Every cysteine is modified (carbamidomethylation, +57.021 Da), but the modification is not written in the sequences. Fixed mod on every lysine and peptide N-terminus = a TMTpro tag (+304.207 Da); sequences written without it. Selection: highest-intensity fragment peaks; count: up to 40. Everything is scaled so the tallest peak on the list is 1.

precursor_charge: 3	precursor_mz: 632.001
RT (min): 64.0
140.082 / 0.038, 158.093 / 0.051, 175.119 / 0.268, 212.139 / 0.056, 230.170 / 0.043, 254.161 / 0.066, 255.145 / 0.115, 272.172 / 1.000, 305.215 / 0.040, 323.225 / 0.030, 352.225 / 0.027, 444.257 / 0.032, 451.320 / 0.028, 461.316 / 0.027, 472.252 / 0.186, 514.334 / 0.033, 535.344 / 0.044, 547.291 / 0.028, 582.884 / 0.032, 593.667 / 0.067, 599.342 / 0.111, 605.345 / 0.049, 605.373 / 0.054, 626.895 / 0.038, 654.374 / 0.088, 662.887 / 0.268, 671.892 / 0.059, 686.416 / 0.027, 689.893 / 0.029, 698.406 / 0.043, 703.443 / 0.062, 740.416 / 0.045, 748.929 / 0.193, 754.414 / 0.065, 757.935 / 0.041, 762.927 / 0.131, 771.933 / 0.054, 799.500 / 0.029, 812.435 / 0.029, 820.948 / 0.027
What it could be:
  RLELPRAS[+79.9663]DAEPR (confidence 0.99)
Calculated monoisotopic mass: 1892.9794 Da | Share of listed intensity explained: 71% | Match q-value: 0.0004 | From protein: TraB domain-containing protein (Trabd, Q99JY4) | Position in protein: 272-284 | Precursor neutral mass: 1892.981 Da | Residues whose order the peaks leave open: L2-E3, L4-R6, A7-D9, A10-E11
Explained peaks:
140.082 / 0.038 "unassigned", 158.093 / 0.051 "y1-NH3", 175.119 / 0.268 "y1", 212.139 / 0.056 "unassigned", 230.170 / 0.043 "unassigned", 254.161 / 0.066 "y2-H2O", 255.145 / 0.115 "y2-NH3", 272.172 / 1.000 "y2", 305.215 / 0.040 "cleaved tag", 323.225 / 0.030 "unassigned", 352.225 / 0.027 "b3²⁺", 444.257 / 0.032 "unassigned", 451.320 / 0.028 "unassigned", 461.316 / 0.027 "b1", 472.252 / 0.186 "y4", 514.334 / 0.033 "unassigned", 535.344 / 0.044 "b6²⁺", 547.291 / 0.028 "y10-H3PO4²⁺", 582.884 / 0.032 "unassigned", 593.667 / 0.067 "unassigned", 599.342 / 0.111 "p-H3PO4³⁺", 605.345 / 0.049 "unassigned", 605.373 / 0.054 "b8-H3PO4²⁺", 626.895 / 0.038 "unassigned", 654.374 / 0.088 "unassigned", 662.887 / 0.268 "b9-H3PO4²⁺", 671.892 / 0.059 "unassigned", 686.416 / 0.027 "b3-NH3", 689.893 / 0.029 "unassigned", 698.406 / 0.043 "b10-H3PO4²⁺", 703.443 / 0.062 "b3", 740.416 / 0.045 "unassigned", 748.929 / 0.193 "unassigned", 754.414 / 0.065 "unassigned", 757.935 / 0.041 "unassigned", 762.927 / 0.131 "b11-H3PO4²⁺", 771.933 / 0.054 "unassigned", 799.500 / 0.029 "b4-NH3", 812.435 / 0.029 "unassigned", 820.948 / 0.027 "unassigned"

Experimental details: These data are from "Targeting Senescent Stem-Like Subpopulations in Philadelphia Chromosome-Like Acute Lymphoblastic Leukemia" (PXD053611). The specimen is from Mus musculus. Sample conditions: run type: fraction series; material: leukemia cells from xenograft; health: CRLF2-rearranged Ph-like B-cell acute lymphoblastic leukemia; treatment: ruxolitinib in vivo; extract: TiO2 phosphopeptide enrichment; mixed channels: ruxolitinib 0, 3, 7, 28, 56 days in two xenograft models; fraction: 19. Enzyme used for proteolysis: trypsin. The instrument was Q Exactive HF, and the fragmentation method was HCD.